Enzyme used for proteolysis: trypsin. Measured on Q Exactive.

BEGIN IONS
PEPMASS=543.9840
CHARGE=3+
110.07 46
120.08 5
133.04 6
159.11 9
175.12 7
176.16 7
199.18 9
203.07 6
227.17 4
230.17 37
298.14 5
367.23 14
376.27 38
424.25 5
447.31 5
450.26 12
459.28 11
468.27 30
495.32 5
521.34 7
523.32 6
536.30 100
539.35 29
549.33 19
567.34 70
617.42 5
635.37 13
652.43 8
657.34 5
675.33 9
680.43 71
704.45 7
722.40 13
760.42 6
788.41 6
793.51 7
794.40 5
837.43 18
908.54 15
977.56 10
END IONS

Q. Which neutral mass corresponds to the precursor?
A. 1628.930 Da [(m/z − 1.00728) × 3].

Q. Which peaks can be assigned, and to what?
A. 376.27 y1 | 536.30 y2 | 635.37 y3 | 722.40 y4 | 837.43 y5 | 367.23 b1 | 468.27 b2 | 567.34 b3 | 680.43 b4 | 793.51 b5 | 908.54 b6 | 450.26 b2-H2O | 549.33 b3-H2O | 977.56 b7-H2O | 539.35 a3 | 652.43 a4 | 199.18 internal LI-CO | 203.07 internal DS | 227.17 internal LI | 110.07 Imm-H | 133.04 Imm-C(cam) | 230.17 intact tag

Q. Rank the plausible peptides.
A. (+229.16)-HTVLIDSVC(+57.02)K(+229.16), probability 99%

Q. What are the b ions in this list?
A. b1, b2, b3, b4, b5 and b6.